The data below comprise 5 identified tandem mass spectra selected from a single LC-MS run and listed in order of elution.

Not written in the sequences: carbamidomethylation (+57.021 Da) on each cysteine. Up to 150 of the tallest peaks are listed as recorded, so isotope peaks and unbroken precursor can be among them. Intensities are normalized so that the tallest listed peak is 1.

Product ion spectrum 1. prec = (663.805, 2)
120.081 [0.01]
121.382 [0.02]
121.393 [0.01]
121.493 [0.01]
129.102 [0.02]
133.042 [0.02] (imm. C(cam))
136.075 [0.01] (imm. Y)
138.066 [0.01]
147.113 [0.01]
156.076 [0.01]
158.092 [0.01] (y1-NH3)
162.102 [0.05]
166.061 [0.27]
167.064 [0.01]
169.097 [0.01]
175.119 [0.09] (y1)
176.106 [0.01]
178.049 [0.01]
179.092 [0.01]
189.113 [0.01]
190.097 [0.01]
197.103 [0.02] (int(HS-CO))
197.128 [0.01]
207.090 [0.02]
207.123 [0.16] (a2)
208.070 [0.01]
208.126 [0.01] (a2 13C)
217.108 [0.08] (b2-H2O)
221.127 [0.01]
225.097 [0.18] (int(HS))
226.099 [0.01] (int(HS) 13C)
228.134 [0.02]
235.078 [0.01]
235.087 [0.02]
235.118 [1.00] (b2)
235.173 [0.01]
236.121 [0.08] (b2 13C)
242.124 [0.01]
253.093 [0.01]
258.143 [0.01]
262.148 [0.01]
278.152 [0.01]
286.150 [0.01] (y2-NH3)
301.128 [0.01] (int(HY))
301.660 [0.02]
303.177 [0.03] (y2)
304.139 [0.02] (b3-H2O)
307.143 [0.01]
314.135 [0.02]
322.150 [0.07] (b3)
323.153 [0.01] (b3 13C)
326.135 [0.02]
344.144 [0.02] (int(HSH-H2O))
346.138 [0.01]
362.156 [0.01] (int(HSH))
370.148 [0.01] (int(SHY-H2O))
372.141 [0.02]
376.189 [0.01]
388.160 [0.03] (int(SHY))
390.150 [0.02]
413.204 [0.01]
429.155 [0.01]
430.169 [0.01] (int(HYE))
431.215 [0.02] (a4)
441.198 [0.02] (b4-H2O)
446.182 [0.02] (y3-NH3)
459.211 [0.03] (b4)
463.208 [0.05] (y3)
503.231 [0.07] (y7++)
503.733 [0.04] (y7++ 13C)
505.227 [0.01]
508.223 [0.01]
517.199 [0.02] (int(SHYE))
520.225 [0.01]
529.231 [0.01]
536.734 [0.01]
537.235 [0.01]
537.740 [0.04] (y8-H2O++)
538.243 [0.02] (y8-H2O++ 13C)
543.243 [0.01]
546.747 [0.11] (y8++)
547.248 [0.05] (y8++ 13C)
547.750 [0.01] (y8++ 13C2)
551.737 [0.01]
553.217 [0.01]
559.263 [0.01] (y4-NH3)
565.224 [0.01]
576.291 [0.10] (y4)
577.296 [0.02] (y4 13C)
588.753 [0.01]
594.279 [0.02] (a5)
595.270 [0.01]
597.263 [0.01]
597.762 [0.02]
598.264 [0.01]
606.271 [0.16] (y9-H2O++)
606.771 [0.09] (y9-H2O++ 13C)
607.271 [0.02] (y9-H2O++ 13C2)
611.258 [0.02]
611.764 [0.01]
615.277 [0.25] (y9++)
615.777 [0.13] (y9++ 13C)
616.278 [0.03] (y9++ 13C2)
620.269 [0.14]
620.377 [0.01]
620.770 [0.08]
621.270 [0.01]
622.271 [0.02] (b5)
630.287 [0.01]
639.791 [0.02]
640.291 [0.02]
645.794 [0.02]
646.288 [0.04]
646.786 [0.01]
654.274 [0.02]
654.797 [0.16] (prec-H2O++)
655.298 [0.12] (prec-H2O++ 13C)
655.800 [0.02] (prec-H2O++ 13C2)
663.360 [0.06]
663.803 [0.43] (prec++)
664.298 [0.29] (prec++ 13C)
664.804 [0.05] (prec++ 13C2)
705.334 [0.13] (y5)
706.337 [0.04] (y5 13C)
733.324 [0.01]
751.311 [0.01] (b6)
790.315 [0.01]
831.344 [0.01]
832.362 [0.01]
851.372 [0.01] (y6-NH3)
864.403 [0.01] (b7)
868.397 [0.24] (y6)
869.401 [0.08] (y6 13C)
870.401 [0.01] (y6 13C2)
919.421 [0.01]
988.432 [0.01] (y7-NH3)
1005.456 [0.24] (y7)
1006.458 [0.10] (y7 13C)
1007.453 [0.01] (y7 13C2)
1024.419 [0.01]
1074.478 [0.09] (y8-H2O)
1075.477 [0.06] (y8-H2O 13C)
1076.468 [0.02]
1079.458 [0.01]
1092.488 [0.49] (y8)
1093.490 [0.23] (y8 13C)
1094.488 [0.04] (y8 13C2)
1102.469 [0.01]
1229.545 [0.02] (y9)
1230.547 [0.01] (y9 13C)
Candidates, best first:
#1 PHSHYELCQR: confident, 99%

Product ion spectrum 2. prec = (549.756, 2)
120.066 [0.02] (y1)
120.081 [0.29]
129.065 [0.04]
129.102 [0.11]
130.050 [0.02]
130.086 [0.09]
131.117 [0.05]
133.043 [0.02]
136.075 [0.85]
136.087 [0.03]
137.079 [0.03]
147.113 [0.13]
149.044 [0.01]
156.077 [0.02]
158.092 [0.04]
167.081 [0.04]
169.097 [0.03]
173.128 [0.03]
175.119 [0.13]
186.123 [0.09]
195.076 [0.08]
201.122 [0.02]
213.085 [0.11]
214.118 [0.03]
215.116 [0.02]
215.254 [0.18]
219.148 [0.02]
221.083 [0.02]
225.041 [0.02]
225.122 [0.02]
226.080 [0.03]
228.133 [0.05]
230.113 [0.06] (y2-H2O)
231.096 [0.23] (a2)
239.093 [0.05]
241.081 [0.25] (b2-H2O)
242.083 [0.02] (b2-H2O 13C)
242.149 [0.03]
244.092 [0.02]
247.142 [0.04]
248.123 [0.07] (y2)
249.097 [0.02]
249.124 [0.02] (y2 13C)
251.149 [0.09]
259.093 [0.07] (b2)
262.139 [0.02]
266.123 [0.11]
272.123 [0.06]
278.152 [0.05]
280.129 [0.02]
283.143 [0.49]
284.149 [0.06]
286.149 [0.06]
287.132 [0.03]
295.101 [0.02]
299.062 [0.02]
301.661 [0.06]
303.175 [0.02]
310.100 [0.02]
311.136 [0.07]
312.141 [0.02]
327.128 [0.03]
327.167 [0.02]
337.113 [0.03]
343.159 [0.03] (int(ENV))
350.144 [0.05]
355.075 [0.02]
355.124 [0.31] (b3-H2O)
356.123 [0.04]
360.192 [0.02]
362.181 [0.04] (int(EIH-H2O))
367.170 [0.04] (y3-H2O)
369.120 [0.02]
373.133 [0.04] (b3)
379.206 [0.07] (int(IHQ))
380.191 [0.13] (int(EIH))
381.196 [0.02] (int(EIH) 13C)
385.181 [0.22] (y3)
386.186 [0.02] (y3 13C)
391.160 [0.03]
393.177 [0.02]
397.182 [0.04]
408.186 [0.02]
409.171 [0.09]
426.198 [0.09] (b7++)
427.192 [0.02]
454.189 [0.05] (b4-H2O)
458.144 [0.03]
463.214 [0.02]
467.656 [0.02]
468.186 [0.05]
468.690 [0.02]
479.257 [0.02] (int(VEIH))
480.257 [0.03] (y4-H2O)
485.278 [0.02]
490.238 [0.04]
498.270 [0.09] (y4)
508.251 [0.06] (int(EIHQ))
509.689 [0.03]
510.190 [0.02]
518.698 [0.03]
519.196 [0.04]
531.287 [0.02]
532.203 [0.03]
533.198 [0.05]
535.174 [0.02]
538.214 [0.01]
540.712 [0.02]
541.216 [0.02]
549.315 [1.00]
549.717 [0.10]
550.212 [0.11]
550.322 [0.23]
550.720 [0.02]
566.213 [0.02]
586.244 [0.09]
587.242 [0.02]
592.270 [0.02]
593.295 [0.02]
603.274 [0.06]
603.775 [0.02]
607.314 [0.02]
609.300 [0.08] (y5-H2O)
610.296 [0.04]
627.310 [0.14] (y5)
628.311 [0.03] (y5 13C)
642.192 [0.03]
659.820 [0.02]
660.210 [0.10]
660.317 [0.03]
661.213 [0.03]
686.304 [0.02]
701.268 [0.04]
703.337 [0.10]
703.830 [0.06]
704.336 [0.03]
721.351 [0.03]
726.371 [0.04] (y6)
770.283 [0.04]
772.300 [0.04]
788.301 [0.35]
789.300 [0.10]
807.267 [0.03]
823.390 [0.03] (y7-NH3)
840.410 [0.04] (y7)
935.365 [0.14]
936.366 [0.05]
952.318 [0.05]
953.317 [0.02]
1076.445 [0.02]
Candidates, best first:
#1 EENVEIHQT: confident, 99%

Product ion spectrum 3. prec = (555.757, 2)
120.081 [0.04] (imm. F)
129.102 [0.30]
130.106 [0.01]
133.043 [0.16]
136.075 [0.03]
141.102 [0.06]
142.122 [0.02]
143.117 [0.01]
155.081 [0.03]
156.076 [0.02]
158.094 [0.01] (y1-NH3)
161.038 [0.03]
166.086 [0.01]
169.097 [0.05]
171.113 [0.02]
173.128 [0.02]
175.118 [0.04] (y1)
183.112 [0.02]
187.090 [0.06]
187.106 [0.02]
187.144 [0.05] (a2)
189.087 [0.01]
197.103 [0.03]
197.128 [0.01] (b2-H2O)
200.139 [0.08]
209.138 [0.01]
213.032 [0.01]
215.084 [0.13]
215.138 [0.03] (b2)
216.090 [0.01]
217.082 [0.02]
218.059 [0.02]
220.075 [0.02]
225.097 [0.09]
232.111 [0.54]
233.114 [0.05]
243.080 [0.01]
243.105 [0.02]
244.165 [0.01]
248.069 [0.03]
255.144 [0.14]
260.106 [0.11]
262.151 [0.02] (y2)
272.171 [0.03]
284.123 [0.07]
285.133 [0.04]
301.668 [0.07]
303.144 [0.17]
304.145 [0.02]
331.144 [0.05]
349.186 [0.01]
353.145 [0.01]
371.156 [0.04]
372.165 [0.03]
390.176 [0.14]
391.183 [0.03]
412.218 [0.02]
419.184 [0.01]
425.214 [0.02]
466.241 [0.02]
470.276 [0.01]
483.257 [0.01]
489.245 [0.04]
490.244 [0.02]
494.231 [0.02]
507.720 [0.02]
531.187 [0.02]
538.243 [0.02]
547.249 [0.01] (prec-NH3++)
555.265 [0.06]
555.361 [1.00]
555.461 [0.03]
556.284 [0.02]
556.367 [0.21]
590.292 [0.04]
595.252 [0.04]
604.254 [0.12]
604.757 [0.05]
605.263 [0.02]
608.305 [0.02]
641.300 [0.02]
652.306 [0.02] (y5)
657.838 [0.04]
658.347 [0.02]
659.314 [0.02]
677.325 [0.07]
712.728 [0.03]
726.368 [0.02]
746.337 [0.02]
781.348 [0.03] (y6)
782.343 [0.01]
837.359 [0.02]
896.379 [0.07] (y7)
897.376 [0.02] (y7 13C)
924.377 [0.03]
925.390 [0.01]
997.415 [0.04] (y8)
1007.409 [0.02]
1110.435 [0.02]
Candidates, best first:
#1 LTDENFESR: probable, 90%

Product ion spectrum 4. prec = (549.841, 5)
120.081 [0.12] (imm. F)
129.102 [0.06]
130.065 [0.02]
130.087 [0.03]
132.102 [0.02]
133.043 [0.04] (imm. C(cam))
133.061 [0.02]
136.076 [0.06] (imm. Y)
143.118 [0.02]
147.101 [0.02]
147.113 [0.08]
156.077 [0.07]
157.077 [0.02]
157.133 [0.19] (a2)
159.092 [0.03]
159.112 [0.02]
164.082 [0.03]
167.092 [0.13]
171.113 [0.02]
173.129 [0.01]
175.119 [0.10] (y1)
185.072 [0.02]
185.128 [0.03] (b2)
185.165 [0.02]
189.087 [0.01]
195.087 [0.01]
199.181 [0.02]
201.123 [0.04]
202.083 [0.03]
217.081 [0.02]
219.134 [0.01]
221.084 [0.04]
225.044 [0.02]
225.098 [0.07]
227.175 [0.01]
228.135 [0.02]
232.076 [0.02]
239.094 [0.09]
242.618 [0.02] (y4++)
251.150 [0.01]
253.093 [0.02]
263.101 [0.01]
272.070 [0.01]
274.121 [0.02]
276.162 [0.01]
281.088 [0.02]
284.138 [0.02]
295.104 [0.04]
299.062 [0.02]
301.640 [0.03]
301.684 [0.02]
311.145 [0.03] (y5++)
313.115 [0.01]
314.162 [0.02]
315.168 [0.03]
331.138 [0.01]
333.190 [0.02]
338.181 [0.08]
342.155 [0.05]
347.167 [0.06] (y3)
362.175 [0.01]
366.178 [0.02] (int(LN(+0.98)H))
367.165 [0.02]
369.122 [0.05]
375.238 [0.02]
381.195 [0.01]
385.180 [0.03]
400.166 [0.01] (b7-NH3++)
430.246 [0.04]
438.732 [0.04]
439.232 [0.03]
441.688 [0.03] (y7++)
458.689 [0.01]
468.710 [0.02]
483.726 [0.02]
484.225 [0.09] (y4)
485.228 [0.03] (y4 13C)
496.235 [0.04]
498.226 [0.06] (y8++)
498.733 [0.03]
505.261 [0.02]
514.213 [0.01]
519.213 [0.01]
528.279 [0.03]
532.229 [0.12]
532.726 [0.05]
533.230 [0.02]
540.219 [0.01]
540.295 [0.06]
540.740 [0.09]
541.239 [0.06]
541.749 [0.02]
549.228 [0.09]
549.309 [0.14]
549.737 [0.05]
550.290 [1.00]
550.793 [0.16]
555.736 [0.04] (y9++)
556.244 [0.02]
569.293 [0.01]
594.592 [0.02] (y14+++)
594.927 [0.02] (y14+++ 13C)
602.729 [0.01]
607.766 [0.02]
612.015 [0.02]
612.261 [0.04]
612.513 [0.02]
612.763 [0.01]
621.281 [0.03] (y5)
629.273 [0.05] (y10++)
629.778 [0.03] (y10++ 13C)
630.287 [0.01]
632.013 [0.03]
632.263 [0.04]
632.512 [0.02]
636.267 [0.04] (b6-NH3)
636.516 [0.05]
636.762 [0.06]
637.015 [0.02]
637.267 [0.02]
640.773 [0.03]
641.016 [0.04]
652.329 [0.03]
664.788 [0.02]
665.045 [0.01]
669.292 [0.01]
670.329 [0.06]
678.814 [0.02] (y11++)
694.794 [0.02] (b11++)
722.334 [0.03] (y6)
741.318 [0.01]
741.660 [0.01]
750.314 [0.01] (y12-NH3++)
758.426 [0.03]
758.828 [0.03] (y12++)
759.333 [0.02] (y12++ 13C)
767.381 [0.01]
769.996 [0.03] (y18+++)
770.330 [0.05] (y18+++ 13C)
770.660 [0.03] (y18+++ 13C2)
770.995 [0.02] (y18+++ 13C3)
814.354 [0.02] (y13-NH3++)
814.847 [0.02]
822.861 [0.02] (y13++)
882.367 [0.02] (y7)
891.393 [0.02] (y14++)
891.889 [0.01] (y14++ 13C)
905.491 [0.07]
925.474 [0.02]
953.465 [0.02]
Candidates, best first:
#1 ALN(+0.98)HSEYFHQCVFDLCTHHGDR at M+1: probable, 85%

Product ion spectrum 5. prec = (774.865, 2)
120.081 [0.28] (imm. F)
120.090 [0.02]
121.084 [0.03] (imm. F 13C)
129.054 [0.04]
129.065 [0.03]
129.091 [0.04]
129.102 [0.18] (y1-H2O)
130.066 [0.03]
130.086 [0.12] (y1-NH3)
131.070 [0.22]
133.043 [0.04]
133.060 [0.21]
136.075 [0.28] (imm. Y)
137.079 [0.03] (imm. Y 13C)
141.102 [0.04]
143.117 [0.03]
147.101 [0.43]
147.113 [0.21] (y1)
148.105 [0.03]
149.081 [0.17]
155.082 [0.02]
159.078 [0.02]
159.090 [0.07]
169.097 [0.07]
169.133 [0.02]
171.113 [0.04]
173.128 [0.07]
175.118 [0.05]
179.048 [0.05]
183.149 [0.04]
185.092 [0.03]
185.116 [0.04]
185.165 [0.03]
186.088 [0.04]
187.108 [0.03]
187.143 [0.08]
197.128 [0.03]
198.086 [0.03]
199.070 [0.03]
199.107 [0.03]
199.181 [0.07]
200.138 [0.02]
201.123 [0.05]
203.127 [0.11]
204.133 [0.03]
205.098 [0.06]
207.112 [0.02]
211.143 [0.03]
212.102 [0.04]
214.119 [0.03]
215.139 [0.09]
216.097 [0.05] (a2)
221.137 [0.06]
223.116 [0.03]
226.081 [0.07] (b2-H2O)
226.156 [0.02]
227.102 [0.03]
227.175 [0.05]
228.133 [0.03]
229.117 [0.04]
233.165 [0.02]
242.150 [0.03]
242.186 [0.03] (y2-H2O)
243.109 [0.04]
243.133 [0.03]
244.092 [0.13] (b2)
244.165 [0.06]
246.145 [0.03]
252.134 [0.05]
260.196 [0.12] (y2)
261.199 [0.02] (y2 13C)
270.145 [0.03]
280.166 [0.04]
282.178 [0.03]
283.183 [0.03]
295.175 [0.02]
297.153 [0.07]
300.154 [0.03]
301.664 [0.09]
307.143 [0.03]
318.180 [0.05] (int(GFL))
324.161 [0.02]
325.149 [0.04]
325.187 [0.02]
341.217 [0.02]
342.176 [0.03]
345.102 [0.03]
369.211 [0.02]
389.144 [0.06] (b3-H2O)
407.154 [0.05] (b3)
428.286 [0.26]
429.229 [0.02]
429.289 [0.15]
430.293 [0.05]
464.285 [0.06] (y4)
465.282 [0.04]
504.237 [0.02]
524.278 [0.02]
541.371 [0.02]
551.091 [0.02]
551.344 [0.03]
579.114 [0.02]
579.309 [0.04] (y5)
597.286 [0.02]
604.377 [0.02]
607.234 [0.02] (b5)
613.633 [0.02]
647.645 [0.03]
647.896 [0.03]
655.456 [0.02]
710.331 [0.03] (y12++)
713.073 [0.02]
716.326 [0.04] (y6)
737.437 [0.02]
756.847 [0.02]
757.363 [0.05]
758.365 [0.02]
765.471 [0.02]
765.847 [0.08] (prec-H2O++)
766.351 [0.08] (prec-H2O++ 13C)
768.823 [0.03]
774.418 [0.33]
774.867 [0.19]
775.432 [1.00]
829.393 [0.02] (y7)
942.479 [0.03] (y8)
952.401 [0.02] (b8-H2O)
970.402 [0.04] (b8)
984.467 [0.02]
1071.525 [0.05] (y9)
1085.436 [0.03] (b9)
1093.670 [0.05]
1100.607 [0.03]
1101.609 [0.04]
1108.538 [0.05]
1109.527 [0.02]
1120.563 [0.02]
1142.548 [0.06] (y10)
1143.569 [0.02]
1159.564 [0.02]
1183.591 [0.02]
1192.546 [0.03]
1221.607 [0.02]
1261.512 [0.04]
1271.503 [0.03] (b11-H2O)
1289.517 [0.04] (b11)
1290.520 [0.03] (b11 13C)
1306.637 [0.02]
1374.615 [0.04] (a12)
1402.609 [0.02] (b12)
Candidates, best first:
#1 ENYAELLDDGFLK with a sodium ion in place of a proton (+21.982 Da); the site is not settled: probable, 90%

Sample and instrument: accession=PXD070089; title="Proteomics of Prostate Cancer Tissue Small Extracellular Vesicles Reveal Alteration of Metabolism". The sample was obtained from Mus musculus. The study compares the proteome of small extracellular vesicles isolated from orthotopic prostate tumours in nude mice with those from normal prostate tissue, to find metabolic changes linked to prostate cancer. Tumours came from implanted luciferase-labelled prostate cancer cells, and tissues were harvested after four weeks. Digestion protease: trypsin. Data were collected with HCD fragmentation on Q Exactive HF.